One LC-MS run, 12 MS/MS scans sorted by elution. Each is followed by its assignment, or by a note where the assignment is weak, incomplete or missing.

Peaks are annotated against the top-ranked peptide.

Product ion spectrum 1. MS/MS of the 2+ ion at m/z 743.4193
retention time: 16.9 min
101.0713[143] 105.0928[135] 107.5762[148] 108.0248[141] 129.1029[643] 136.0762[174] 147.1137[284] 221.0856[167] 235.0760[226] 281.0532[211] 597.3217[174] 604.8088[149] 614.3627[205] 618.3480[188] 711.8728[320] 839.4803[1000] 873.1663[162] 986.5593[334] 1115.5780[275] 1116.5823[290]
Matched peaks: y7 (839.4803), y1-H2O (129.1029), y8 (986.5593), y9 iso1 (1116.5823), y1 (147.1137), y9 (1115.5780), y5 (614.3627), imm. Q (101.0713)
Suggested sequence: KLQEFPQPVRDK via the M+1 peak
Match confidence: strong, 90%
Modified residues: none
Cleavages seen: 5 of 11
Order not fixed by the main ion series: K1-Q3, P6-Q7, P8-D11

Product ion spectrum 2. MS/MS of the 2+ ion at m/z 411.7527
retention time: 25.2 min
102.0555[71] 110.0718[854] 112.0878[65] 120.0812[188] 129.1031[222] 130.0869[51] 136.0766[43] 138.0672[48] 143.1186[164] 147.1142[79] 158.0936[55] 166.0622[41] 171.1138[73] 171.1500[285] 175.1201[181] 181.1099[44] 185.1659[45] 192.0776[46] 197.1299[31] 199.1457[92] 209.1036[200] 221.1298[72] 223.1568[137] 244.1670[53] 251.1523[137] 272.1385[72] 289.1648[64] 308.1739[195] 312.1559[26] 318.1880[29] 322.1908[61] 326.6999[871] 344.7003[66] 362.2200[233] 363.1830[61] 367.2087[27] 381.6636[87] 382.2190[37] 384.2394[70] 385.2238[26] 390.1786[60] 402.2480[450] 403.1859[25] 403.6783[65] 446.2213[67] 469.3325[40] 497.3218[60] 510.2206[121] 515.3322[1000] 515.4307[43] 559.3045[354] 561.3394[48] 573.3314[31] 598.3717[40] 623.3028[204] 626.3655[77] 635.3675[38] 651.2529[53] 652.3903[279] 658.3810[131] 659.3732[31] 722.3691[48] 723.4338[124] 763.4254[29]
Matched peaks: y4 (515.3322), y5++ (326.6999), imm. H (110.0718), y3 (402.2480), y5 (652.3903), y6++ (362.2200), AH internal (209.1036), b3 (308.1739), y1 (175.1201), a2 (143.1186), HL-CO internal (223.1568), HL internal (251.1523), y6 (723.4338), b2 (171.1138), y2-NH3 (272.1385), y3-H2O (384.2394), imm. R-NH3 (112.0878), y2 (289.1648), AHL internal (322.1908), y4-H2O (497.3218), y1-NH3 (158.0936), AH-CO internal (181.1099), y5-NH3 (635.3675), y5-NH3++ (318.1880), y3-NH3 (385.2238)
Suggested sequence: VAHLLNR
Match confidence: very strong, 99%
Modified residues: none
Cleavages seen: 6 of 6
Order not fixed by the main ion series: none

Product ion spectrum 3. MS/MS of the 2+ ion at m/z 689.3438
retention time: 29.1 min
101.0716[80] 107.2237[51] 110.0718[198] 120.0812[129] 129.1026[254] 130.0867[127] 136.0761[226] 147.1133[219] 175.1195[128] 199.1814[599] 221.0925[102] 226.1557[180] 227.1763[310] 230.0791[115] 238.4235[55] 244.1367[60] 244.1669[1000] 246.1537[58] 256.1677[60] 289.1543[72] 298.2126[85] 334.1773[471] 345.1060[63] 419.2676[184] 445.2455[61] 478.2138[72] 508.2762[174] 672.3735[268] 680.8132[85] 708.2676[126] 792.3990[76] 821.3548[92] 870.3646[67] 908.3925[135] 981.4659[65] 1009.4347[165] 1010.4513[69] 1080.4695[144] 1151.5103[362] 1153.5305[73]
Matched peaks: a2 (199.1814), y11 (1151.5103), b2 (227.1763), y1-H2O (129.1026), y1 (147.1133), y9 (1009.4347), y10 (1080.4695), y8 (908.3925), y1-NH3 (130.0867), y6 (708.2676), y7 (821.3548), b3 (298.2126), y4 (478.2138), IAA internal (256.1677)
Suggested sequence: LIAATSLDDDESK
Match confidence: very strong, 99%
Modified residues: none
Cleavages seen: 8 of 12
Order not fixed by the main ion series: D10-S12

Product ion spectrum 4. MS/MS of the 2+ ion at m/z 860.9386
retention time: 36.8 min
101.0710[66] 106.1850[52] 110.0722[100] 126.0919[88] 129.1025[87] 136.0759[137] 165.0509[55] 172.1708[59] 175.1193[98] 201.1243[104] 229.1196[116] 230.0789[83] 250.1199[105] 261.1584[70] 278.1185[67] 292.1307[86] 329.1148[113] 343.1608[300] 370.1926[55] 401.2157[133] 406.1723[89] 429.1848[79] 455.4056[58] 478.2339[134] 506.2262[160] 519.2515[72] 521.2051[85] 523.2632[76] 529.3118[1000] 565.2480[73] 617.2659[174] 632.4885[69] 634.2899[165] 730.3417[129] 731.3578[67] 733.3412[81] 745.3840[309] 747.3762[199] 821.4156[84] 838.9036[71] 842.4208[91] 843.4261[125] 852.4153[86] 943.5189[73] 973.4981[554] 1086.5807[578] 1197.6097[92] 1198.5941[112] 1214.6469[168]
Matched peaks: y4 (529.3118), y9 (1086.5807), y8 (973.4981), y6 (745.3840), b3 (343.1608), b6 (747.3762), b5-NH3 (617.2659), y10 (1214.6469), b5 (634.2899), b4 (506.2262), imm. Y (136.0759), a4 (478.2339), b6-NH3 (730.3417), b7-NH3 (843.4261), b2 (229.1196), a2 (201.1243), y10-NH3 (1197.6097), NYQ internal (406.1723), y1-H2O (129.1025), YQ internal (292.1307), DNYQ internal (521.2051), DN internal (230.0789), imm. Q (101.0710)
Suggested sequence: LDNYQLLDTDPERK via the M+1 peak
Match confidence: very strong, 99%
Modified residues: none
Cleavages seen: 7 of 13
Order not fixed by the main ion series: L1-D2, L7-D8, T9-D10, P11-K14

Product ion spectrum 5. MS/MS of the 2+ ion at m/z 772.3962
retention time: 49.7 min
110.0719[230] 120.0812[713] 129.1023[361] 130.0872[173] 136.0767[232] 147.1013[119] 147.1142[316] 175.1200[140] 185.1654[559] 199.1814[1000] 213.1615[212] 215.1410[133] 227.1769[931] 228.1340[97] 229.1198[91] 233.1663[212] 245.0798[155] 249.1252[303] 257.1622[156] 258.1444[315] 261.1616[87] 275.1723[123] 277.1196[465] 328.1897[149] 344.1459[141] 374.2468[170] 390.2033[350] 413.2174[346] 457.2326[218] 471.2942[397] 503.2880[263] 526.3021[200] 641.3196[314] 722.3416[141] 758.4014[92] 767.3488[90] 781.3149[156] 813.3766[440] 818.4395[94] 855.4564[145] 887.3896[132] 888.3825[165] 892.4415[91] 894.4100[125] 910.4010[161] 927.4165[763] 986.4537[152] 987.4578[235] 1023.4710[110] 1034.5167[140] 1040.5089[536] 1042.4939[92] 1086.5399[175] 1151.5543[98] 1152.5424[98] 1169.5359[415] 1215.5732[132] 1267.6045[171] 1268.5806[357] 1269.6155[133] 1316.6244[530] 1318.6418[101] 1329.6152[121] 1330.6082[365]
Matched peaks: a2 (199.1814), b2 (227.1769), y8 (927.4165), imm. F (120.0812), y9 (1040.5089), y11 (1316.6244), FE internal (277.1196), y7 (813.3766), y10 (1169.5359), y1-H2O (129.1023), LFE internal (390.2033), y3 (413.2174), y1 (147.1142), y2-H2O (258.1444), y5 (641.3196), FE-CO internal (249.1252), b4 (503.2880), imm. H (110.0719), LF-CO internal (233.1663), y4 (526.3021), y1-NH3 (130.0872), b3 (374.2468), y8-NH3 (910.4010), DDL internal (344.1459), y9-NH3 (1023.4710), y10-NH3 (1152.5424), y10-H2O (1151.5543), IN internal (228.1340), DL internal (229.1198), LF internal (261.1616)
Suggested sequence: ILFEINGDDLHEK via the M+1 peak
Match confidence: very strong, 99%
Modified residues: none
Cleavages seen: 9 of 12
Order not fixed by the main ion series: G7-D8, H11-E12

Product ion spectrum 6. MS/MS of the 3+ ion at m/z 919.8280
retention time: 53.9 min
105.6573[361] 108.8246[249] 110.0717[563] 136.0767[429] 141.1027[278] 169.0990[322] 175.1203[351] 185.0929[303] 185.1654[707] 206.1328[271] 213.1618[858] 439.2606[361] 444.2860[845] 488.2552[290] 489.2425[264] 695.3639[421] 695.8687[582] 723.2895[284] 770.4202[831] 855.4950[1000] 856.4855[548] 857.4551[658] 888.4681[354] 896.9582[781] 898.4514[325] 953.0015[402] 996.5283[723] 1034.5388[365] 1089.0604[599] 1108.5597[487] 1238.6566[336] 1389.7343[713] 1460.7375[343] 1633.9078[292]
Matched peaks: b2 (213.1618), y7 (770.4202), y19++ (996.5283), y13 (1389.7343), a2 (185.1654), y8 (857.4551), y21++ (1089.0604), y13++ iso1 (695.8687), imm. H (110.0717), y10 (1108.5597), y13++ (695.3639), y18++ (953.0015), b21-NH3++ (1034.5388), y1 (175.1203), AP internal (169.0990), PS internal (185.0929), AP-CO internal (141.1027), y9-NH3++ (489.2425)
Suggested sequence: LVAPSIANSITTEAPAINHSPELANAR
Match confidence: strong, 90%
Modified residues: none
Cleavages seen: 9 of 26
Order not fixed by the main ion series: L1-V2, A3-I6, A7-N8, I10-A14, P15-I17, N18-H19, P21-A26

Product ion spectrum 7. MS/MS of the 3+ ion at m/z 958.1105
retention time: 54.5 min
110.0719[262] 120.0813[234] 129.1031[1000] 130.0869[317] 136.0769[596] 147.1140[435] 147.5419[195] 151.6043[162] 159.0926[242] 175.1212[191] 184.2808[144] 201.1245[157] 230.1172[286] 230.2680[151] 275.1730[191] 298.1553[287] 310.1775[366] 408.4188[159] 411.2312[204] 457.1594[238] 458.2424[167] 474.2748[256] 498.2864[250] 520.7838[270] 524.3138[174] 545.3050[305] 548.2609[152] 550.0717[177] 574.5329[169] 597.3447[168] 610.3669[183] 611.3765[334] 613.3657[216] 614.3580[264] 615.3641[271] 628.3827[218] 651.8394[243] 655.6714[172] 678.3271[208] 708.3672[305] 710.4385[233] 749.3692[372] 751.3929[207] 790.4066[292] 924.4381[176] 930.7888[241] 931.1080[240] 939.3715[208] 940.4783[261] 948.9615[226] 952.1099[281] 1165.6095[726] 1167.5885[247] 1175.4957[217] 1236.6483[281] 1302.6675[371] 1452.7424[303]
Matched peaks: y1-H2O (129.1031), imm. Y (136.0769), y1 (147.1140), y10 (1302.6675), y2 (310.1775), y1-NH3 (130.0869), y6 (790.4066), prec-NH3+++ (952.1099), y8++ (520.7838), imm. H (110.0719), y10++ (651.8394), b4-H2O (457.1594), imm. F (120.0813), y3 (411.2312), y4 (524.3138)
Suggested sequence: ESEEVDKM[Oxidation]YDEVVFDHLHEITYK via the M+1 peak
Match confidence: strong, 90%
Modified residues: oxidation on M8
Cleavages seen: 7 of 22
Order not fixed by the main ion series: E1-V13, F14-D15, H16-L17, H18-E19

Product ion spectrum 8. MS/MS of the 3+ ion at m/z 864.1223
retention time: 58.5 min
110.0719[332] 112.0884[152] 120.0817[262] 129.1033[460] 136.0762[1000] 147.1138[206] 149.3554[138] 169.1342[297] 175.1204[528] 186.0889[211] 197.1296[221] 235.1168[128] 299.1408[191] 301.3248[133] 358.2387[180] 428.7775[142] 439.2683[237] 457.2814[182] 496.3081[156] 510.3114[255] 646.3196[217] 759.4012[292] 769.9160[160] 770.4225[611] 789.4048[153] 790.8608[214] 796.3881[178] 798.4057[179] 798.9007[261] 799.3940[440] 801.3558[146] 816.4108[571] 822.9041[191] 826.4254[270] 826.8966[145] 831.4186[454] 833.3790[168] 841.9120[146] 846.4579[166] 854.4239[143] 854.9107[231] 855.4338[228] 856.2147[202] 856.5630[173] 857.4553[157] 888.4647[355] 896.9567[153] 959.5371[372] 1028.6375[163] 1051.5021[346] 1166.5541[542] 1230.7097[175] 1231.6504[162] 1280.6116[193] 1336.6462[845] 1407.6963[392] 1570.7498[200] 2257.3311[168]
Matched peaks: imm. Y (136.0762), y11 (1336.6462), b13++ iso1 (770.4225), y9 (1166.5541), y1 (175.1204), y12 (1407.6963), y7 (888.4647), y8 (1051.5021), y6 (759.4012), b8++ (510.3114), y5 (646.3196), y13 (1570.7498), b7 (856.5630), b13++ (769.9160), imm. R-NH3 (112.0884), b7++ (428.7775)
Suggested sequence: RYVKPVLYYAGLDYELVQEDR via the M+1 peak
Match confidence: strong, 90%
Modified residues: none
Cleavages seen: 10 of 20
Order not fixed by the main ion series: R1-L7, G11-L12, V17-D20

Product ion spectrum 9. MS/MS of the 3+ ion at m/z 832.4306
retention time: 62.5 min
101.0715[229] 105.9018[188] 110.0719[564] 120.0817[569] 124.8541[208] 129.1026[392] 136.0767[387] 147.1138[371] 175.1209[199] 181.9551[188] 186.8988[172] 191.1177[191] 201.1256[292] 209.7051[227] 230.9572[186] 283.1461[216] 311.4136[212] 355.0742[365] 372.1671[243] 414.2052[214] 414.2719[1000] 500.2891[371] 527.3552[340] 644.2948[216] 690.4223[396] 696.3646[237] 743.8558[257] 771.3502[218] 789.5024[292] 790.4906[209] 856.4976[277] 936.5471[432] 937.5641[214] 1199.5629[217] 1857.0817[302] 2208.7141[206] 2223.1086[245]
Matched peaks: y4 (414.2719), imm. F (120.0817), imm. H (110.0719), y8 (936.5471), y6 (690.4223), y1-H2O (129.1026), imm. Y (136.0767), y1 (147.1138), y5 (527.3552), y7 (789.5024), SL internal (201.1256), b13++ (743.8558), b3 (372.1671)
Suggested sequence: SFHNEKPETESLSAFVYLPGLK via the M+2 peak
Match confidence: strong, 85%
Could also be: something unlisted (very weak, 15%)
Modified residues: none
Cleavages seen: 8 of 21
Order not fixed by the main ion series: S1-H3, N4-S13, P19-L21

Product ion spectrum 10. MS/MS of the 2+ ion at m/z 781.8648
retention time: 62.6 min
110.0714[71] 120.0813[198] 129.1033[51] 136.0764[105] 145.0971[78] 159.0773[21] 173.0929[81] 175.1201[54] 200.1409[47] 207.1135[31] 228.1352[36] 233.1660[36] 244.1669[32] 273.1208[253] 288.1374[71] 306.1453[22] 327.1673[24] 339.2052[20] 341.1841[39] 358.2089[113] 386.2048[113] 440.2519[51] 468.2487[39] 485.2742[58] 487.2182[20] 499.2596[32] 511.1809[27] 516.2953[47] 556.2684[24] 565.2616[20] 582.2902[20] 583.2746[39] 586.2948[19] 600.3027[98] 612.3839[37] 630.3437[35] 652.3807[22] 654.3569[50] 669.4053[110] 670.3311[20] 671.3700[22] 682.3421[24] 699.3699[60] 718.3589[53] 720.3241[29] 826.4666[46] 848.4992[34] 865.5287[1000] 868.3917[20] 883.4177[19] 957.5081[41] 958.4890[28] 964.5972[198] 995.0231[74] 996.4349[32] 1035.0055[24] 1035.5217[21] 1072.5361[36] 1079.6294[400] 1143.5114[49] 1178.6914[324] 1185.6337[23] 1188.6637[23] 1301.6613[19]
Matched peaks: imm. F (120.0813), b3-H2O (288.1374), y1-H2O (129.1033), y9 (1143.5114), y8 (996.4349), y6 (720.3241), b3 (306.1453), b2 (159.0773)
Suggested sequence: GTFIFEFNEENSK via the M+1 peak
Match confidence: weak, 60%
Could also be: something unlisted (weak, 40%)

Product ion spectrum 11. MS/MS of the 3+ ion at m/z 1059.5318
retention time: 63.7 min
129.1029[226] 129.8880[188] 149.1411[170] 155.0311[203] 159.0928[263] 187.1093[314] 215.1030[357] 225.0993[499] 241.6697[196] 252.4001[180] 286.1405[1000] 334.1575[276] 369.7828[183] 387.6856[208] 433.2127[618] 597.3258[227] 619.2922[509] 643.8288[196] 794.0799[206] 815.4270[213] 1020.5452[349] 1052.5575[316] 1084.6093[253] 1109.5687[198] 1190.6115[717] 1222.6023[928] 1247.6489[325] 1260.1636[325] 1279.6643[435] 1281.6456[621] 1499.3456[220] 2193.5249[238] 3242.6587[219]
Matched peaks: b3 (286.1405), y20++ (1222.6023), y20-CH4SO++ (1190.6115), b11-NH3 (1281.6456), b4 (433.2127), b5 (619.2922), b2 (215.1030), a2 (187.1093), imm. W (159.0928), y18++ (1109.5687)
Suggested sequence: DVAFWLPEDKPDIHQVHENDLM[Oxidation]EIIR via the M+1 peak
Match confidence: weak, 60%
Could also be: something unlisted (weak, 40%)

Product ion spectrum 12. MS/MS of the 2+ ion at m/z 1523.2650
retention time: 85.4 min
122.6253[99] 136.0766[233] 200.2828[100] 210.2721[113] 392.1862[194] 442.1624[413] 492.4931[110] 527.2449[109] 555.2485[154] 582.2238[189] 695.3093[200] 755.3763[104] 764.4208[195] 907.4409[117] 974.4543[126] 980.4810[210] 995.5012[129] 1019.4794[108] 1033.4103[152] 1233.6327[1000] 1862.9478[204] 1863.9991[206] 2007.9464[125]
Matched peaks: y11 (1233.6327), b3 (442.1624), imm. Y (136.0766), y8 (980.4810), y17 (1862.9478), y6 (764.4208), DYL internal (392.1862), b4 (555.2485)
Suggested sequence: YDYLISAVGAEPNTFGIPGVTDYGHFLK via the M+1 peak
Match confidence: weak, 60%
Could also be: something unlisted (weak, 40%)

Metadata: The sample derives from Saccharomyces cerevisiae. Conditions of this sample: material: mitochondria; genotype: fmp40 deletion; method: Orbitrap Exploris 480, DDA positive mode. Proteins were subjected to digestion with trypsin. Fragmentation was carried out by HCD.